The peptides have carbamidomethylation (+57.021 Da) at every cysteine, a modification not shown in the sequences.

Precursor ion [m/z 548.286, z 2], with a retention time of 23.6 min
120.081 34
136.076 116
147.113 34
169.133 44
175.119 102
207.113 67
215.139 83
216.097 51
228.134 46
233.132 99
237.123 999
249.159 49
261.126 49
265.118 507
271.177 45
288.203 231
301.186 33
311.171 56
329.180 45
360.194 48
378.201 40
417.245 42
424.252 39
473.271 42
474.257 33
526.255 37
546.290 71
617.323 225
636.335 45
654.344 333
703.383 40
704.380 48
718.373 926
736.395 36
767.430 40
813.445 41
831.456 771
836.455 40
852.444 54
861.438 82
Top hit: TYITAEELR, 0.99
Modifications: none
Chemical formula: C48H78N12O17
Calculated monoisotopic mass: 1094.5608 Da
Bond coverage: 7 of 8
Labelled peaks:
mz,ion
175.119,y1
288.203,y2
417.245,y3
546.290,y4
617.323,y5
718.373,y6
831.456,y7
265.118,b2
378.201,b3
271.177,y2-NH3
813.445,y7-H2O
360.194,b3-H2O
237.123,a2
215.139,IT internal
136.076,Imm-Y

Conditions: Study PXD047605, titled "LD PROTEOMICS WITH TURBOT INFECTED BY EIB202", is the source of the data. Derived from Scophthalmus maximus. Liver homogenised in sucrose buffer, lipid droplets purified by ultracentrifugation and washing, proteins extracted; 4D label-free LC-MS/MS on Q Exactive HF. Recorded for this sample: material: liver lipid droplets; time: 48 hours post-injection; treatment: PBS injection (control). Proteolysis was carried out with trypsin. Which instrument and fragmentation? Q Exactive HF and HCD.